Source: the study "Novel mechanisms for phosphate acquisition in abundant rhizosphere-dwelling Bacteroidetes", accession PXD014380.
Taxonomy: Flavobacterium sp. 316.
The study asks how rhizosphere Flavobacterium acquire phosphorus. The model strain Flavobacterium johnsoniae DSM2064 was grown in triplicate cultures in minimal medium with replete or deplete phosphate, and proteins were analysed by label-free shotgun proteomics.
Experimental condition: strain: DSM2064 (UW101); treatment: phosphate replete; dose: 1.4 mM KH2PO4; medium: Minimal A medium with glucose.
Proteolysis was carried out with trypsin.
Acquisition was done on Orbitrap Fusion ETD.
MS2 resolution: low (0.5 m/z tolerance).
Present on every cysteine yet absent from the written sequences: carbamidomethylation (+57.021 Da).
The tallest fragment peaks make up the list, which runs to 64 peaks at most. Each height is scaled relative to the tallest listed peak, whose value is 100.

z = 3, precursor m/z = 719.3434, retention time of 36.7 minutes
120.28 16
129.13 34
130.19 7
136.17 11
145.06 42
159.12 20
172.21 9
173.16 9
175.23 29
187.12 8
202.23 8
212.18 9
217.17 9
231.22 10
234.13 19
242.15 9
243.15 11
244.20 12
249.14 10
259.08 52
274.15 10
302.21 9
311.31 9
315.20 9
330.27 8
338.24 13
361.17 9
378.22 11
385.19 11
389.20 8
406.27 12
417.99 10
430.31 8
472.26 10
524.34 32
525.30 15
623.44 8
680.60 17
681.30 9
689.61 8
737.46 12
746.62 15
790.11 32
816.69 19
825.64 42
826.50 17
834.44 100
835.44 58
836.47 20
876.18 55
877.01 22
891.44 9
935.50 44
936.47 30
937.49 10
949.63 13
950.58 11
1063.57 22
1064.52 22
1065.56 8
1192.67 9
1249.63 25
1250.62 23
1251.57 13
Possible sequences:
  SGNFTASNQGEKTPNVWYR (prob. 99%)
Mods: none
Bonds covered: 17 of 18
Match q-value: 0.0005
Observed mass: 2155.008 Da
Residues whose order the peaks leave open: S1-G2
Marked peaks:
- 136.17: Imm-Y
- 145.06: b2
- 159.12: Imm-W
- 175.23: y1
- 242.15: b3-NH3
- 259.08: b3
- 338.24: y2
- 378.22: a4
- 389.20: b4-NH3
- 406.27: b4
- 524.34: y3
- 525.30: y3 M+1
- 623.44: y4
- 689.61: y11++
- 737.46: y5
- 746.62: y12++
- 790.11: y13++
- 825.64: y14++
- 834.44: y6
- 835.44: y6 M+1
- 876.18: y15++
- 935.50: y7
- 936.47: y7 M+1
- 949.63: y16++
- 1063.57: y8
- 1192.67: y9
- 1249.63: y10
- 1250.62: y10 M+1